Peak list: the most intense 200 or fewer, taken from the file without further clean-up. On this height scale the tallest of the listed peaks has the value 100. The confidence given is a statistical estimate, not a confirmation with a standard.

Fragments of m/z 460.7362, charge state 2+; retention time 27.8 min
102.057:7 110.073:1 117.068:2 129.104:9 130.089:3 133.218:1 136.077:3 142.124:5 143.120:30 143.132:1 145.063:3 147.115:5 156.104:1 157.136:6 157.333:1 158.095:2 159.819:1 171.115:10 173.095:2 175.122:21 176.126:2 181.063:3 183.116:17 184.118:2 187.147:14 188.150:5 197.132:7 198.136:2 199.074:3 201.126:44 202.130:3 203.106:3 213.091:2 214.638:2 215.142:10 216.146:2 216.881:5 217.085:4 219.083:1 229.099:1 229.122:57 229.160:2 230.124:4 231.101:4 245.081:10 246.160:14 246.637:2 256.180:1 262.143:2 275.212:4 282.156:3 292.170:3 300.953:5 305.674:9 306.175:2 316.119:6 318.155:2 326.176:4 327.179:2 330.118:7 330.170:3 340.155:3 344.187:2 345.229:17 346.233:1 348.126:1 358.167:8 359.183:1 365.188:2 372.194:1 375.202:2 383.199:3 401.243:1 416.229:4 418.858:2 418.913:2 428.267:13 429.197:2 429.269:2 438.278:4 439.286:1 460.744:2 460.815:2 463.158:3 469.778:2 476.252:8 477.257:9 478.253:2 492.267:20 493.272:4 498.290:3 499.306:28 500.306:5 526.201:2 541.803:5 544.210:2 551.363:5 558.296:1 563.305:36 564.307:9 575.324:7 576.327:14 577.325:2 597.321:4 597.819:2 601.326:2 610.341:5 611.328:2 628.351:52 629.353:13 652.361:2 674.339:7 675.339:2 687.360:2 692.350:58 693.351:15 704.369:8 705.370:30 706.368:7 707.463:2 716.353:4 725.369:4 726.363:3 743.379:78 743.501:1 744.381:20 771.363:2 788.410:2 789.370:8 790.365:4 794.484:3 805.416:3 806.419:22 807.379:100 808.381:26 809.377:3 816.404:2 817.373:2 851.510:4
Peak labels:
imm(E) 102.057
y1-NH3 158.095
y1 175.122
y1 iso1 176.126
a2 201.126
a2 iso1 202.130
y4-CH4SO²⁺ 214.638
internal DE-CO 217.085
internal AM[Oxidation] 219.083
b2 229.122
b2 iso1 230.124
internal DE 245.081
y2 246.160
y4²⁺ 246.637
y5²⁺ 282.156
internal DEA 316.119
internal AM[Oxidation]V 318.155
internal EAM[Oxidation]-H2O 330.118
a3 330.170
b3-H2O 340.155
y3 345.229
y3 iso1 346.233
internal EAM[Oxidation] 348.126
b3 358.167
y4-CH4SO 428.267
y4-CH4SO iso1 429.269
internal DEAM[Oxidation] 463.158
y4 492.267
y4 iso1 493.272
y5-CH4SO 499.306
y5-CH4SO iso1 500.306
y5 563.305
y5 iso1 564.307
y6-CH4SO 628.351
y6-CH4SO iso1 629.353
y6-H2O 674.339
y6-H2O iso1 675.339
y6 692.350
y6 iso1 693.351
y7-CH4SO 743.379
y7-CH4SO iso1 744.381
y7-H2O 789.370
y7 807.379
y7 iso1 808.381
y7 iso2 809.377
What it could be: {"IDEAM[Oxidation]VAR": "99%"}
Mods: oxidation on M5; Share of listed intensity explained: 64%; Backbone bonds with an ion: 7 of 7; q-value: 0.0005; Precursor neutral mass: 919.458 Da; Order taken from the database: none
Probable co-eluting peptide: AVESGSGSGVIYKK, 3+, precursor 461.25. Ions: y1 147.115, b2 171.115, y2 275.212, y3 438.278, y4 551.363, y7 794.484, y8 851.510

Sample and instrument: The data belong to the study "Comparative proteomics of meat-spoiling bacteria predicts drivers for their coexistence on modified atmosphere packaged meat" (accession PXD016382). Sample details: material: bacterial cells; medium: meat simulation medium; time: exponential growth phase. Protein digestion was performed with trypsin. Data were collected with HCD fragmentation on Q Exactive HF-X.